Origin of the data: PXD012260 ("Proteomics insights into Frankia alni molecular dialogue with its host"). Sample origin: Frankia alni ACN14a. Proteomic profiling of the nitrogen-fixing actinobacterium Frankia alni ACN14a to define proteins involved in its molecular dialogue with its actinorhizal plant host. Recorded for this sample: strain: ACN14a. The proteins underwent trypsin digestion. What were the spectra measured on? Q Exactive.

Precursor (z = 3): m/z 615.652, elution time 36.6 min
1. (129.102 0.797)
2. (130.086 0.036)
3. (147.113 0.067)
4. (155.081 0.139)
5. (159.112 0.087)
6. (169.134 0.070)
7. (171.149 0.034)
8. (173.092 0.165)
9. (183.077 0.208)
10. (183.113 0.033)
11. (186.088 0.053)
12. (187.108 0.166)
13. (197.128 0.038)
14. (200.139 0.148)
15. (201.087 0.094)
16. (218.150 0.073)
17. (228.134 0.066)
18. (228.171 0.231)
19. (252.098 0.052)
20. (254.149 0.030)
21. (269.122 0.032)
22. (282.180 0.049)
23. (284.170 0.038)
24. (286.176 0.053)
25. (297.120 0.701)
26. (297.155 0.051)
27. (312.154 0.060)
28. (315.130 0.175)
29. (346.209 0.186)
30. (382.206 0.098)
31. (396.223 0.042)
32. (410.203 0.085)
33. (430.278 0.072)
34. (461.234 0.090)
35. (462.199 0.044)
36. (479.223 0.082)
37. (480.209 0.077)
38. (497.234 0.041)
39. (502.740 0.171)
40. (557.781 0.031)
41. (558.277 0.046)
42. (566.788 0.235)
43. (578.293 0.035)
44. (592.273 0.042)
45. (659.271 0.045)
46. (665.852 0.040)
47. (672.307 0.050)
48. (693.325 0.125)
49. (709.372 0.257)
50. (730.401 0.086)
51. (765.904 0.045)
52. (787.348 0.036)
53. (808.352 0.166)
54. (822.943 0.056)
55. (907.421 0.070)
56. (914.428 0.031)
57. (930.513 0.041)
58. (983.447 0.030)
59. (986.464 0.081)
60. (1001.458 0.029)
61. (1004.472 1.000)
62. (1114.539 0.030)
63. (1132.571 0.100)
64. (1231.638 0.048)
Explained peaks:
| m/z | ion |
|---|---|
| 147.113 | y1 |
| 218.150 | y2 |
| 346.209 | y4 |
| 461.234 | y5 |
| 592.273 | y6 |
| 693.325 | y7 |
| 808.352 | y8 |
| 907.421 | y9 |
| 1004.472 | y10 |
| 502.740 | y10²⁺ |
| 1132.571 | y11 |
| 566.788 | y11²⁺ |
| 1231.638 | y12 |
| 665.852 | y13²⁺ |
| 709.372 | y14²⁺ |
| 822.943 | y16²⁺ |
| 201.087 | b2 |
| 315.130 | b3 |
| 129.102 | y1-H2O |
| 130.086 | y1-NH3 |
| 200.139 | y2-H2O |
| 986.464 | y10-H2O |
| 557.781 | y11-H2O²⁺ |
| 558.277 | y11-NH3²⁺ |
| 183.077 | b2-H2O |
| 297.120 | b3-H2O |
| 410.203 | b4-H2O |
| 497.234 | b5-H2O |
| 173.092 | a2 |
| 159.112 | internal-SV-CO |
| 169.134 | internal-PV-CO |
| 186.088 | internal-AN |
| 187.108 | internal-SV |
| 197.128 | internal-PV |
| 228.134 | internal-NL |
| 228.171 | internal-VK |
| 286.176 | internal-SVV |
| 312.154 | internal-PVD |
| 659.271 | internal-PVDTMD |
Top hit: EANLSVVKPVDTMDGAAK, probability 99%
Mods: none | Elemental formula: C78H133N21O28S | Calculated monoisotopic mass: 1843.9350 Da | Matched intensity: 83% | Cleavages seen: 15 of 17 | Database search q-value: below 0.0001 | Organism: Frankia alni | Measured neutral mass: 1843.934 Da | Order not fixed by the main ion series: E1-A2, G15-A16